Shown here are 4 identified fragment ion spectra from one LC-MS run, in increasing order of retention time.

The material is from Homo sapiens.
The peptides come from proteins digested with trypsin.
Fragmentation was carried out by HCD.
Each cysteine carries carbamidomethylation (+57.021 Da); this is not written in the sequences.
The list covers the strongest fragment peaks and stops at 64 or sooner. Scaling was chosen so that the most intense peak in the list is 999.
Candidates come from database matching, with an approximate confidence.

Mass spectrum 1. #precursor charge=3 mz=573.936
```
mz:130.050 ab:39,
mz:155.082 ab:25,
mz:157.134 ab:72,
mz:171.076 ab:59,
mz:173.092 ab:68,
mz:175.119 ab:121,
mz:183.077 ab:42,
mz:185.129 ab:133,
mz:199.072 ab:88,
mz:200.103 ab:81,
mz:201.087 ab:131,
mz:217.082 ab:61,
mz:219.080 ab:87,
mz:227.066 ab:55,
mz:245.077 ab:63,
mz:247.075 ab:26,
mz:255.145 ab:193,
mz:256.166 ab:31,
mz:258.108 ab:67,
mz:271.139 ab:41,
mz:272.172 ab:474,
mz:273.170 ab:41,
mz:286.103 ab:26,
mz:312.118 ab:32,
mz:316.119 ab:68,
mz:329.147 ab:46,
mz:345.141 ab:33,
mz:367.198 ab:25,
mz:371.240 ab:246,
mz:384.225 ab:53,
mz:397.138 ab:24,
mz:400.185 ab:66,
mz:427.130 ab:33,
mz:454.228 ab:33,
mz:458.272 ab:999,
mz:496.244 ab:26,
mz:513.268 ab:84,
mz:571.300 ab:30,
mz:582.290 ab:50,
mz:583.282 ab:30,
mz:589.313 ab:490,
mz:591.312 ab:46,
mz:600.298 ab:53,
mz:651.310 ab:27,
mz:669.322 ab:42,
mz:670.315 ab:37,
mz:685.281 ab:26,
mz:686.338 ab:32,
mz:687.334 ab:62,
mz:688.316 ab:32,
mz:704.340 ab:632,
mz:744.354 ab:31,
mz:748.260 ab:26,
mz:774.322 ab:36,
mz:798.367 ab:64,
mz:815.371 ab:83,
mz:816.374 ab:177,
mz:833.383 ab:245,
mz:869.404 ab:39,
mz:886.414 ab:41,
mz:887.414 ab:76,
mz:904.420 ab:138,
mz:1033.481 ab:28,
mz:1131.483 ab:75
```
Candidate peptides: {"LAAQESSEAEDMSVPR": "99%"}
Organism: Homo sapiens
Neutral mass: 1718.786 Da
Fragment ions:
```
mz:130.050 ab:39 "n/a",
mz:155.082 ab:25 "n/a",
mz:157.134 ab:72 "a2",
mz:171.076 ab:59 "n/a",
mz:173.092 ab:68 "internal-EA-28",
mz:175.119 ab:121 "y1",
mz:183.077 ab:42 "internal-EA-18",
mz:185.129 ab:133 "b2",
mz:199.072 ab:88 "internal-ES-18",
mz:200.103 ab:81 "internal-AQ",
mz:201.087 ab:131 "internal-EA",
mz:217.082 ab:61 "internal-ES",
mz:219.080 ab:87 "internal-MS",
mz:227.066 ab:55 "internal-ED-18",
mz:245.077 ab:63 "internal-ED",
mz:247.075 ab:26 "internal-DM",
mz:255.145 ab:193 "y2-17",
mz:256.166 ab:31 "b3",
mz:258.108 ab:67 "internal-QE",
mz:271.139 ab:41 "internal-AAQ",
mz:272.172 ab:474 "y2",
mz:273.170 ab:41 "n/a",
mz:286.103 ab:26 "n/a",
mz:312.118 ab:32 "n/a",
mz:316.119 ab:68 "n/a",
mz:329.147 ab:46 "internal-AQE",
mz:345.141 ab:33 "internal-QES",
mz:367.198 ab:25 "b4-17",
mz:371.240 ab:246 "y3",
mz:384.225 ab:53 "b4",
mz:397.138 ab:24 "n/a",
mz:400.185 ab:66 "internal-AAQE",
mz:427.130 ab:33 "n/a",
mz:454.228 ab:33 "n/a",
mz:458.272 ab:999 "y4",
mz:496.244 ab:26 "b5-17",
mz:513.268 ab:84 "b5",
mz:571.300 ab:30 "y5-18",
mz:582.290 ab:50 "b6-18",
mz:583.282 ab:30 "n/a",
mz:589.313 ab:490 "y5",
mz:591.312 ab:46 "n/a",
mz:600.298 ab:53 "b6",
mz:651.310 ab:27 "n/a",
mz:669.322 ab:42 "b7-18",
mz:670.315 ab:37 "n/a",
mz:685.281 ab:26 "n/a",
mz:686.338 ab:32 "n/a",
mz:687.334 ab:62 "b7",
mz:688.316 ab:32 "n/a",
mz:704.340 ab:632 "y6",
mz:744.354 ab:31 "n/a",
mz:748.260 ab:26 "n/a",
mz:774.322 ab:36 "n/a",
mz:798.367 ab:64 "b8-18",
mz:815.371 ab:83 "y7-18",
mz:816.374 ab:177 "b8",
mz:833.383 ab:245 "y7",
mz:869.404 ab:39 "b9-18",
mz:886.414 ab:41 "y8-18",
mz:887.414 ab:76 "b9",
mz:904.420 ab:138 "y8",
mz:1033.481 ab:28 "n/a",
mz:1131.483 ab:75 "b11"
```

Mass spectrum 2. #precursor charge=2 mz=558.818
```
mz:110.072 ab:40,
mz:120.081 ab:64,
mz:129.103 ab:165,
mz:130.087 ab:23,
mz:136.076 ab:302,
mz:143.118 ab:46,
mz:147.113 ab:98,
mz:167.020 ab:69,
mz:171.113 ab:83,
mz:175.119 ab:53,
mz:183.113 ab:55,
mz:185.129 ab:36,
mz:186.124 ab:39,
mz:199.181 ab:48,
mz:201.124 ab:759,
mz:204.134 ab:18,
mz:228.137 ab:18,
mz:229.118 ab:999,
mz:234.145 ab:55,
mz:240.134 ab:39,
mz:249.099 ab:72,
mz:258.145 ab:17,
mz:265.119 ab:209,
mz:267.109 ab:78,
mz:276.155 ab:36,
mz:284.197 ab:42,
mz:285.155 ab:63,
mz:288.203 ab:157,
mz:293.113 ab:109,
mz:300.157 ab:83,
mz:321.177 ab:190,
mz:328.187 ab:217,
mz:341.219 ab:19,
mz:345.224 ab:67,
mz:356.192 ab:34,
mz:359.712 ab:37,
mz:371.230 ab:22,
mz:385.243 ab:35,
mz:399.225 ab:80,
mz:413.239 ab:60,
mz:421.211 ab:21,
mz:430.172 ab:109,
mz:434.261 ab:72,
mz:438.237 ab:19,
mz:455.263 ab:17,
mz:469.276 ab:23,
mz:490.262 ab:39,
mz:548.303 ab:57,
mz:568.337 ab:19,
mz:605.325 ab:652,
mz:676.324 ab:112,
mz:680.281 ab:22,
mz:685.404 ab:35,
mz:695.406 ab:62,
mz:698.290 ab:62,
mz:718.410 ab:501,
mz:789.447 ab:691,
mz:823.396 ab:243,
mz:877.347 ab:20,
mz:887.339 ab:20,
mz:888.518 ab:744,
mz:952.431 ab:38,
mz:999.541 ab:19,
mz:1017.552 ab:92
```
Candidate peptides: {"VQ(deam)VALGNISSK": "99%"}
Organism: Homo sapiens
Neutral mass: 1115.621 Da
Fragment ions:
```
mz:110.072 ab:40 "n/a",
mz:120.081 ab:64 "n/a",
mz:129.103 ab:165 "y1-18",
mz:130.087 ab:23 "y1-17",
mz:136.076 ab:302 "n/a",
mz:143.118 ab:46 "internal-VA-28",
mz:147.113 ab:98 "y1",
mz:167.020 ab:69 "n/a",
mz:171.113 ab:83 "internal-VA",
mz:175.119 ab:53 "n/a",
mz:183.113 ab:55 "n/a",
mz:185.129 ab:36 "internal-AL",
mz:186.124 ab:39 "n/a",
mz:199.181 ab:48 "n/a",
mz:201.124 ab:759 "a2",
mz:204.134 ab:18 "n/a",
mz:228.137 ab:18 "internal-NI",
mz:229.118 ab:999 "b2",
mz:234.145 ab:55 "y2",
mz:240.134 ab:39 "n/a",
mz:249.099 ab:72 "n/a",
mz:258.145 ab:17 "n/a",
mz:265.119 ab:209 "n/a",
mz:267.109 ab:78 "n/a",
mz:276.155 ab:36 "n/a",
mz:284.197 ab:42 "internal-VAL",
mz:285.155 ab:63 "internal-LGN",
mz:288.203 ab:157 "n/a",
mz:293.113 ab:109 "n/a",
mz:300.157 ab:83 "internal-Q(deam)VA",
mz:321.177 ab:190 "y3",
mz:328.187 ab:217 "b3",
mz:341.219 ab:19 "internal-VALG",
mz:345.224 ab:67 "n/a",
mz:356.192 ab:34 "internal-ALGN",
mz:359.712 ab:37 "y7^2",
mz:371.230 ab:22 "a4",
mz:385.243 ab:35 "n/a",
mz:399.225 ab:80 "b4",
mz:413.239 ab:60 "internal-Q(deam)VAL",
mz:421.211 ab:21 "n/a",
mz:430.172 ab:109 "n/a",
mz:434.261 ab:72 "y4",
mz:438.237 ab:19 "n/a",
mz:455.263 ab:17 "n/a",
mz:469.276 ab:23 "n/a",
mz:490.262 ab:39 "n/a",
mz:548.303 ab:57 "y5",
mz:568.337 ab:19 "n/a",
mz:605.325 ab:652 "y6",
mz:676.324 ab:112 "n/a",
mz:680.281 ab:22 "n/a",
mz:685.404 ab:35 "n/a",
mz:695.406 ab:62 "n/a",
mz:698.290 ab:62 "n/a",
mz:718.410 ab:501 "y7",
mz:789.447 ab:691 "y8",
mz:823.396 ab:243 "n/a",
mz:877.347 ab:20 "n/a",
mz:887.339 ab:20 "n/a",
mz:888.518 ab:744 "y9",
mz:952.431 ab:38 "n/a",
mz:999.541 ab:19 "y10-18",
mz:1017.552 ab:92 "y10"
```

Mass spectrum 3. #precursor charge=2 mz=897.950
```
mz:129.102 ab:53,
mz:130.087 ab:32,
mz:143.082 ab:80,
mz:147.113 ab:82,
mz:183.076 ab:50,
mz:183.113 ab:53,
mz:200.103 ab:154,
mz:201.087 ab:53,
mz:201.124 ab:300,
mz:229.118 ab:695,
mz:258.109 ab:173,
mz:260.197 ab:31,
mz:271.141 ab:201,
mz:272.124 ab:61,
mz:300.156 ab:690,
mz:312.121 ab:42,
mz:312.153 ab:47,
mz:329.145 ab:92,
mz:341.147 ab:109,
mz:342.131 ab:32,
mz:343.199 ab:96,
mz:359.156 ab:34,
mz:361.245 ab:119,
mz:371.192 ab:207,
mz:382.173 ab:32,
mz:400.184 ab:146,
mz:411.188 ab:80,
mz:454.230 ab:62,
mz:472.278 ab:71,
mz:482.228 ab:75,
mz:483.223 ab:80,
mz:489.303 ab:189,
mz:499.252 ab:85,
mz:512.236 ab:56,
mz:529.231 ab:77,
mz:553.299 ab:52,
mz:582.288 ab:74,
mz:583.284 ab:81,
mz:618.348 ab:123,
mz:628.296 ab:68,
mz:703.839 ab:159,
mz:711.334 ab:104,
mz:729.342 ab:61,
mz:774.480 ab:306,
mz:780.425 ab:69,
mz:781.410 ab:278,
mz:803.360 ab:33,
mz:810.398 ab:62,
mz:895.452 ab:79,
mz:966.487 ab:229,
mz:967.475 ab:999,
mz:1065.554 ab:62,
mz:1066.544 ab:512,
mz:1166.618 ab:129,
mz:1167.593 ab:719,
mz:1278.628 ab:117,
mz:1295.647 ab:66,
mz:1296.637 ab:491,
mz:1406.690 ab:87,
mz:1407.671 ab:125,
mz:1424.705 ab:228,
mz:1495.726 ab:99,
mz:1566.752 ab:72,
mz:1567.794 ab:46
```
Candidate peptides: {"VEAAQETVADYQ(deam)QTIK": "90%"}
Organism: Homo sapiens
Neutral mass: 1793.885 Da
Fragment ions:
```
mz:129.102 ab:53 "y1-18",
mz:130.087 ab:32 "y1-17",
mz:143.082 ab:80 "internal-AA",
mz:147.113 ab:82 "y1",
mz:183.076 ab:50 "internal-EA-18",
mz:183.113 ab:53 "n/a",
mz:200.103 ab:154 "internal-AQ",
mz:201.087 ab:53 "internal-EA",
mz:201.124 ab:300 "a2",
mz:229.118 ab:695 "b2",
mz:258.109 ab:173 "internal-QE",
mz:260.197 ab:31 "y2",
mz:271.141 ab:201 "internal-AAQ",
mz:272.124 ab:61 "internal-EAA",
mz:300.156 ab:690 "b3",
mz:312.121 ab:42 "n/a",
mz:312.153 ab:47 "n/a",
mz:329.145 ab:92 "internal-AQE",
mz:341.147 ab:109 "internal-QET-18",
mz:342.131 ab:32 "n/a",
mz:343.199 ab:96 "a4",
mz:359.156 ab:34 "internal-QET",
mz:361.245 ab:119 "y3",
mz:371.192 ab:207 "b4",
mz:382.173 ab:32 "n/a",
mz:400.184 ab:146 "internal-EAAQ",
mz:411.188 ab:80 "n/a",
mz:454.230 ab:62 "n/a",
mz:472.278 ab:71 "y4-17",
mz:482.228 ab:75 "b5-17",
mz:483.223 ab:80 "n/a",
mz:489.303 ab:189 "y4",
mz:499.252 ab:85 "b5",
mz:512.236 ab:56 "n/a",
mz:529.231 ab:77 "n/a",
mz:553.299 ab:52 "n/a",
mz:582.288 ab:74 "n/a",
mz:583.284 ab:81 "n/a",
mz:618.348 ab:123 "y5",
mz:628.296 ab:68 "b6",
mz:703.839 ab:159 "y12-18^2",
mz:711.334 ab:104 "b7-18",
mz:729.342 ab:61 "b7",
mz:774.480 ab:306 "n/a",
mz:780.425 ab:69 "n/a",
mz:781.410 ab:278 "y6",
mz:803.360 ab:33 "n/a",
mz:810.398 ab:62 "b8-18",
mz:895.452 ab:79 "n/a",
mz:966.487 ab:229 "n/a",
mz:967.475 ab:999 "y8",
mz:1065.554 ab:62 "n/a",
mz:1066.544 ab:512 "y9",
mz:1166.618 ab:129 "n/a",
mz:1167.593 ab:719 "y10",
mz:1278.628 ab:117 "y11-18",
mz:1295.647 ab:66 "n/a",
mz:1296.637 ab:491 "y11",
mz:1406.690 ab:87 "y12-18",
mz:1407.671 ab:125 "y12-17",
mz:1424.705 ab:228 "y12",
mz:1495.726 ab:99 "y13",
mz:1566.752 ab:72 "n/a",
mz:1567.794 ab:46 "n/a"
```

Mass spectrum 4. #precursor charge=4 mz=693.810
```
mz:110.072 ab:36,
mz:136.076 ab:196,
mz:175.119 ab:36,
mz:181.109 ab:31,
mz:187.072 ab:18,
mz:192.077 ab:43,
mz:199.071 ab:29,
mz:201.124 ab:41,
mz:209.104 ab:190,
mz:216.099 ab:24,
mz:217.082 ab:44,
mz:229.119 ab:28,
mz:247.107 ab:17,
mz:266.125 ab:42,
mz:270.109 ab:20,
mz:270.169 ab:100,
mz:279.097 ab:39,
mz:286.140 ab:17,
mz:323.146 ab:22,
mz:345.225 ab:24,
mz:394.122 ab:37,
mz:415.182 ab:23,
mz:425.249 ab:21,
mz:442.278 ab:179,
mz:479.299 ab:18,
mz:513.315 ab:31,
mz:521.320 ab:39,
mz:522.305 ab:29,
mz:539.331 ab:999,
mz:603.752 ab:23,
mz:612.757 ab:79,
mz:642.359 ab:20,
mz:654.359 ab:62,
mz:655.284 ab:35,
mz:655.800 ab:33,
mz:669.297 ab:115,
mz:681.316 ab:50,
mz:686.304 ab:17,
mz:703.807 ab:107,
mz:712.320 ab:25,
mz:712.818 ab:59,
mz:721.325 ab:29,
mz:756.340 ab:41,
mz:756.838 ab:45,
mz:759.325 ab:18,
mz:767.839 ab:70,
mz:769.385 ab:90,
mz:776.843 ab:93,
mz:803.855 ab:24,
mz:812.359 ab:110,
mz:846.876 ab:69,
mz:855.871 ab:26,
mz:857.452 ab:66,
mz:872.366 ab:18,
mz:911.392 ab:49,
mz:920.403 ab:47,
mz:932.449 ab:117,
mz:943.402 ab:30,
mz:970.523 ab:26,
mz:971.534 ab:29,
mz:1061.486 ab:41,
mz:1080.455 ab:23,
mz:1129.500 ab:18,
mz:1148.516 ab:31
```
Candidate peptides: {"AHGGPNFMMHSGISQASEYDDPPGLR as its M+1 isotope": "85%", "AHGGPNFMMHSGISQ(deam)ASEYDDPPGLR": "5%"}
Organism: Homo sapiens
Neutral mass: 2771.211 Da (M+1 peak)
Fragment ions for the leading candidate:
```
mz:110.072 ab:36 "imm(H)",
mz:136.076 ab:196 "imm(Y)",
mz:175.119 ab:36 "y1",
mz:181.109 ab:31 "a2",
mz:187.072 ab:18 "n/a",
mz:192.077 ab:43 "n/a",
mz:199.071 ab:29 "internal-SE-18",
mz:201.124 ab:41 "internal-IS",
mz:209.104 ab:190 "b2",
mz:216.099 ab:24 "internal-SQ",
mz:217.082 ab:44 "internal-SE",
mz:229.119 ab:28 "n/a",
mz:247.107 ab:17 "n/a",
mz:266.125 ab:42 "b3",
mz:270.109 ab:20 "n/a",
mz:270.169 ab:100 "y5^2",
mz:279.097 ab:39 "internal-YD",
mz:286.140 ab:17 "n/a",
mz:323.146 ab:22 "b4",
mz:345.225 ab:24 "y3",
mz:394.122 ab:37 "internal-YDD",
mz:415.182 ab:23 "n/a",
mz:425.249 ab:21 "y4-17",
mz:442.278 ab:179 "y4",
mz:479.299 ab:18 "n/a",
mz:513.315 ab:31 "n/a",
mz:521.320 ab:39 "n/a",
mz:522.305 ab:29 "y5-17",
mz:539.331 ab:999 "y5",
mz:603.752 ab:23 "b12-18^2",
mz:612.757 ab:79 "b12^2",
mz:642.359 ab:20 "n/a",
mz:654.359 ab:62 "y6",
mz:655.284 ab:35 "n/a",
mz:655.800 ab:33 "n/a",
mz:669.297 ab:115 "b13^2",
mz:681.316 ab:50 "b7",
mz:686.304 ab:17 "n/a",
mz:703.807 ab:107 "b14-18^2",
mz:712.320 ab:25 "n/a",
mz:712.818 ab:59 "b14^2",
mz:721.325 ab:29 "n/a",
mz:756.340 ab:41 "n/a",
mz:756.838 ab:45 "n/a",
mz:759.325 ab:18 "n/a",
mz:767.839 ab:70 "b15-18^2",
mz:769.385 ab:90 "y7",
mz:776.843 ab:93 "b15^2",
mz:803.855 ab:24 "b16-17^2",
mz:812.359 ab:110 "b8",
mz:846.876 ab:69 "b17-18^2",
mz:855.871 ab:26 "b17^2",
mz:857.452 ab:66 "n/a",
mz:872.366 ab:18 "n/a",
mz:911.392 ab:49 "b18-18^2",
mz:920.403 ab:47 "b18^2",
mz:932.449 ab:117 "y8",
mz:943.402 ab:30 "n/a",
mz:970.523 ab:26 "n/a",
mz:971.534 ab:29 "n/a",
mz:1061.486 ab:41 "y9",
mz:1080.455 ab:23 "b10",
mz:1129.500 ab:18 "n/a",
mz:1148.516 ab:31 "y10"
```